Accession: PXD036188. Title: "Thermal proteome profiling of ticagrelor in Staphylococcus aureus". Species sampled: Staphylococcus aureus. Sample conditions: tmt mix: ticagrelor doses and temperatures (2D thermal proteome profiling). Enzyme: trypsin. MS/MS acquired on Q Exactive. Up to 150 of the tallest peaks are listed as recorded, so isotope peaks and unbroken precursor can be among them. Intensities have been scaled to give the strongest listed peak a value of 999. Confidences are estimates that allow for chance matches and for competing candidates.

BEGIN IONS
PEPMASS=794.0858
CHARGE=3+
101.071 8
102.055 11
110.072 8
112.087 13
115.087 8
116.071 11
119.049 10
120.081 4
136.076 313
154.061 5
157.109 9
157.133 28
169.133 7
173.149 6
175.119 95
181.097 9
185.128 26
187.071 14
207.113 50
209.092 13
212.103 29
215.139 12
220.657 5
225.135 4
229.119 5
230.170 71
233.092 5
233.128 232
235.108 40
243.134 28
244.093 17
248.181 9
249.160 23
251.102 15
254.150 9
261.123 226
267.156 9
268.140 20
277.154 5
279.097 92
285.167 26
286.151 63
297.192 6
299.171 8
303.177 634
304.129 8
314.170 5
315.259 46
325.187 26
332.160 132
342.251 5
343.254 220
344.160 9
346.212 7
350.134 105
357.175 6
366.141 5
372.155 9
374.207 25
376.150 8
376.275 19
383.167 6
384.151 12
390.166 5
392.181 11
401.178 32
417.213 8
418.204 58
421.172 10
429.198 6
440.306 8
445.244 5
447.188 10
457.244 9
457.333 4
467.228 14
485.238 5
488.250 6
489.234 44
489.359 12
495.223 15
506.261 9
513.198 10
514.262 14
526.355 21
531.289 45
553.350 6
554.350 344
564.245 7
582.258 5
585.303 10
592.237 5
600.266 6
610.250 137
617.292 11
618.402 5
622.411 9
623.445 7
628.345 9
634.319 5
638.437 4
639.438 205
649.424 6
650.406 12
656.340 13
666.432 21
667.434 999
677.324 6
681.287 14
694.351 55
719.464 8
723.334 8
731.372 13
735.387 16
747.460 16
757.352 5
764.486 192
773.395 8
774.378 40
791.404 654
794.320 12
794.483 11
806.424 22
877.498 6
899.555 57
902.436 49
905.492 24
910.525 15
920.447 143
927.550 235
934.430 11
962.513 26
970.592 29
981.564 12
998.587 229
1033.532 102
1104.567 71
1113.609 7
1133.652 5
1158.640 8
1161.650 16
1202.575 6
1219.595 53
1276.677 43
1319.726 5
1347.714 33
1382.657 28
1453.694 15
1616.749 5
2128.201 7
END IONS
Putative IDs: {"[TMT6plex]-LPNLPYAYDALEPYIDQR": "firm, 99%"}
Modified residues: a TMT 6/10/11-plex tag on the N-terminus
Formula: C108[13C]4H167N24[15N]O32
Intensity explained: 92%
Bonds covered: 17 of 17
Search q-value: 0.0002
Protein match: Superoxide dismutase [Mn/Fe] 2 (sodM, P66830)
Protein positions: 5-22
Organism: Staphylococcus aureus
Measured neutral mass: 2379.236 Da
Order taken from the database: none
Assigned peaks:
667.434,b4+
791.404,y6+
303.177,y2+
554.350,b3+
136.076,imm Y
927.550,b6+
233.128,int(PY-CO)
998.587,b7+
261.123,int(PY)
343.254,b1+
639.438,a4+
764.486,b5+
920.447,y7+
610.250,int(PYAYD)
332.160,int(PYA)
350.134,int(AYD)
1033.532,y8+
175.119,y1+
279.097,int(YD)
230.170,whole tag
1104.567,y9+
286.151,y2-NH3+
418.204,y3+
899.555,a6+
694.351,y5+
1219.595,y10+
207.113,int(YA-CO)
902.436,y7-H2O+
315.259,a1+
531.289,y4+
489.234,int(PYID)
1276.677,b9+
235.108,int(YA)
774.378,y6-NH3+
1347.714,b10+
401.178,y3-NH3+
212.103,int(PN)
970.592,a7+
243.134,int(LE)
157.133,int(AL-CO)
1382.657,y11+
285.167,y2-H2O+
185.128,int(AL)
325.187,int(PNL)
374.207,int(LPY)
249.160,int(YI-CO)
526.355,a3+
244.093,int(DQ)
747.460,b5-NH3+
1161.650,b8+
495.223,int(PYAY)
910.525,b6-NH3+
251.102,int(YD-CO)
1453.694,y12+
187.071,int(DA)
514.262,y4-NH3+
681.287,int(PYAYDA)
656.340,int(PNLPYA)
112.087,imm R-NH3
650.406,b4-NH3+
215.139,int(LE-CO)
981.564,b7-NH3+
392.181,int(YID)
617.292,int(PYIDQ)
102.055,imm E
585.303,int(PNLPY)
421.172,int(AYDA)
513.198,int(YAYD)
157.109,y1-H2O+
372.155,int(EPY-H2O)
101.071,imm Q
440.306,b2+
773.395,y6-H2O+
649.424,b4-H2O+
1202.575,y10-NH3+
357.175,int(IDQ)
677.324,y5-NH3+
488.250,int(NLPY)
429.198,int(DALE)
277.154,int(YI)
314.170,int(ALE)
229.119,int(ID)
445.244,int(LPYA)
1319.726,a10+
1616.749,y13+
1133.652,a8+
390.166,int(EPY)